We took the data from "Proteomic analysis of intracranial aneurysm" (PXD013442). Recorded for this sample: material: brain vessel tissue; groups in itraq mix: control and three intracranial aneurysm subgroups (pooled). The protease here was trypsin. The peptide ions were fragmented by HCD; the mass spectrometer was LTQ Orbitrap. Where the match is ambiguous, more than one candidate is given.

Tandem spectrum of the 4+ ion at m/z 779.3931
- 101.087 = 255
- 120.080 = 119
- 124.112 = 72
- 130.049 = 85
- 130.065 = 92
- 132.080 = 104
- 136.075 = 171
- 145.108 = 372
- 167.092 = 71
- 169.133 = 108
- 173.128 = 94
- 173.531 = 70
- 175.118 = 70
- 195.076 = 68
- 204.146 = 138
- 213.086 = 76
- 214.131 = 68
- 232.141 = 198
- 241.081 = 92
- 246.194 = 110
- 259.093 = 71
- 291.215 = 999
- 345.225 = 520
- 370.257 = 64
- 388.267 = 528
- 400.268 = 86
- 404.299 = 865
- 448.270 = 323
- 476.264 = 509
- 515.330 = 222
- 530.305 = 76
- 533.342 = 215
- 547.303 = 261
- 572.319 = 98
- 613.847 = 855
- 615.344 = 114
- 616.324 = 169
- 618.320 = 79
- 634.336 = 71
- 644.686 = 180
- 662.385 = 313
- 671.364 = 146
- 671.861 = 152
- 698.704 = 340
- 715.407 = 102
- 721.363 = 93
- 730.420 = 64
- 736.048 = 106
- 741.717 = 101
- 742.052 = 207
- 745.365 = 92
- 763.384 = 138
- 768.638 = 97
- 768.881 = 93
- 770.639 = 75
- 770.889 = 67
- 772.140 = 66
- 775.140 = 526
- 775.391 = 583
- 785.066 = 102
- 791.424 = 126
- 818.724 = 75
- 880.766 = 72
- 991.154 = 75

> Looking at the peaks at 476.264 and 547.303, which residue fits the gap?
The observed gap, 71.039, agrees with the residue mass of alanine (A), 71.037.

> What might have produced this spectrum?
{"[iTRAQ4plex]-SLMASEEEYSTK[iTRAQ4plex]EDK[iTRAQ4plex]YEEEIK[iTRAQ4plex]": "confident"}

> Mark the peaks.
  291.215 y1
  404.299 y2
  533.342 y3
  662.385 y4
  791.424 y5
  613.847 y7^2
  671.364 y8^2
  615.344 y11^3
  698.704 y13^3
  741.717 y14^3
  232.141 b1
  345.225 b2
  476.264 b3
  547.303 b4
  634.336 b5
  763.384 b6
  515.330 y3-H2O
  616.324 b5-H2O
  745.365 b6-H2O
  204.146 a1
  448.270 a3
  775.140 precursor-NH3^4
  241.081 int(EE-H2O)
  259.093 int(EE)
  618.320 int(TK[iTRAQ4plex]ED)
  136.075 immonium Y
  145.108 tag ion
  671.861 y8^2+i
  742.052 y14^3+i
  775.391 precursor-NH3^4+i

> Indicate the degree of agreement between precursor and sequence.
Since the calculated m/z is 779.3935, the error works out to -0.5 ppm.

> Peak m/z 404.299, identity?
m/z 404.299 is assigned as y2, that is, the last 2 residues (IK), charge 1+.

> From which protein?
Isoform 2 of Tropomyosin beta chain (TPM2, P07951-2), residues 206 to 226; it is shared, with other genes numbering 1.

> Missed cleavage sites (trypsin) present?
No cut occurred after K12 and K15, so the count is 2.